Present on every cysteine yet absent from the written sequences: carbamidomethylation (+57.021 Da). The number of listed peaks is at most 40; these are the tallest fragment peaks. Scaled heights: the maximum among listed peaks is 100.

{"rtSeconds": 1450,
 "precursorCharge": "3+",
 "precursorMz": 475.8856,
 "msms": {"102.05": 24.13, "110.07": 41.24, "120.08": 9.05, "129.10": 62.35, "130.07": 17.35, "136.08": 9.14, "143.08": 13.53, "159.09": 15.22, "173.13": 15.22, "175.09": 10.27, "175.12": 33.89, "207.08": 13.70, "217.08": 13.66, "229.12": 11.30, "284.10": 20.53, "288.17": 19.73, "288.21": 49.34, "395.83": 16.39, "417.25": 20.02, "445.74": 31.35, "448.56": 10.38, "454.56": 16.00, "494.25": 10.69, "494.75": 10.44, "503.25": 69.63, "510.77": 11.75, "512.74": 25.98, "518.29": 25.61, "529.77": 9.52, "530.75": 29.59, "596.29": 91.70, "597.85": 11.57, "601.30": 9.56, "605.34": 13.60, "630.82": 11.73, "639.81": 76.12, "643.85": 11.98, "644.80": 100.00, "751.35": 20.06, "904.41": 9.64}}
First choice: M[Oxidation]SWDRESTEIR (0.99)
Error: -0.3 ppm; Share of listed intensity explained: 50%; Bond coverage: 9 of 10; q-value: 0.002; Source protein: Lymphoid-specific helicase (HELLS, Q9NRZ9); Location: 54-64; Protein's organism: Homo sapiens; Stretches of unproven order: R5-E6
Matched peaks:
175.12,y1
288.21,y2
417.25,y3
518.29,y4
605.34,y5
445.74,y7++
503.25,y8++
596.29,y9++
639.81,y10++
494.25,y8-H2O++
494.75,y8-NH3++
207.08,a2
454.56,p-CH4SO+++
217.08,int. ES
102.05,Imm-E
159.09,Imm-W

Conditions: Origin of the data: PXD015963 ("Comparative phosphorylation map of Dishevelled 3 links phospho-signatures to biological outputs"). organism=Homo sapiens. The study maps phosphorylation of human DVL3 induced by eight kinases (CK1ε, NEK2, PLK1, CK2α, RIPK4, PKCδ, TTBK2, Aurora A) to link phospho-signatures to function. FLAG-DVL3 was overexpressed in HEK293T cells alone (two controls per experiment) or with one kinase in three independent experiments. Immunoprecipitated DVL3 was analysed both unenriched (site occupancy) and after TiO2 phosphopeptide enrichment. Sample details: strain: HEK293T; material: cells, anti-FLAG immunoprecipitate (DVL3 gel band); genotype: FLAG-DVL3 overexpression; treatment: TTBK2 co-expression; extract: TiO2 phosphopeptide enrichment. Proteolysis: trypsin. Peptides were fragmented with HCD and the spectra were recorded on LTQ Orbitrap Elite.